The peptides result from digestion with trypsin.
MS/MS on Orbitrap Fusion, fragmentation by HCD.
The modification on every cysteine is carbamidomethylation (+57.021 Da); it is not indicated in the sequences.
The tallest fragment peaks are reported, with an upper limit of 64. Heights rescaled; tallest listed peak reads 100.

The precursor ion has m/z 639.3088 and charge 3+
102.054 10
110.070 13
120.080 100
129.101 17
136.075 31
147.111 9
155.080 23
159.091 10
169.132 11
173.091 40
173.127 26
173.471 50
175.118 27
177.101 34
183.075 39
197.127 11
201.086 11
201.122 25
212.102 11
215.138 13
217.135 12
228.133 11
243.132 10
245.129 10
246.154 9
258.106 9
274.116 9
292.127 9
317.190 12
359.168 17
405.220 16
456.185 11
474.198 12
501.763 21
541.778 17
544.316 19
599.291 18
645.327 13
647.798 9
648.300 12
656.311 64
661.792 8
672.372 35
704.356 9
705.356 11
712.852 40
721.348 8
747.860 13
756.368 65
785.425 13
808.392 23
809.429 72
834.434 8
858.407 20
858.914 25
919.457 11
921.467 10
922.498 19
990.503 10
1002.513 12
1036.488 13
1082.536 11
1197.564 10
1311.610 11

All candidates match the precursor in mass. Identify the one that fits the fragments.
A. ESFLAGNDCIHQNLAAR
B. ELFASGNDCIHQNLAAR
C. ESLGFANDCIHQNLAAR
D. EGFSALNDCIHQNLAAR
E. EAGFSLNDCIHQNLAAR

Choice E (EAGFSLNDCIHQNLAAR). How many b and y ions does each candidate match? 13 for A, 14 for B, 13 for C, 14 for D and 18 for E.

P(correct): 0.99
Interpreted peaks: 102.054 [a1], 110.070 [imm. H], 120.080 [imm. F], 173.091 [a2], 173.127 [internal SL-CO], 175.118 [y1], 183.075 [b2-H2O], 201.086 [b2], 201.122 [internal SL], 228.133 [internal LN], 246.154 [y2], 258.106 [b3], 274.116 [internal GFS-H2O], 292.127 [internal GFS], 317.190 [y3], 405.220 [y7++], 474.198 [b5-H2O], 541.778 [y9++], 544.316 [y5], 599.291 [y10++], 647.798 [y11-NH3++], 648.300 [y11-NH3++ 13C], 656.311 [y11++], 672.372 [y6], 712.852 [y12++], 747.860 [y13-NH3++], 756.368 [y13++], 809.429 [y7], 858.407 [y15++], 858.914 [y15++ 13C], 1082.536 [y9], 1197.564 [y10], 1311.610 [y11]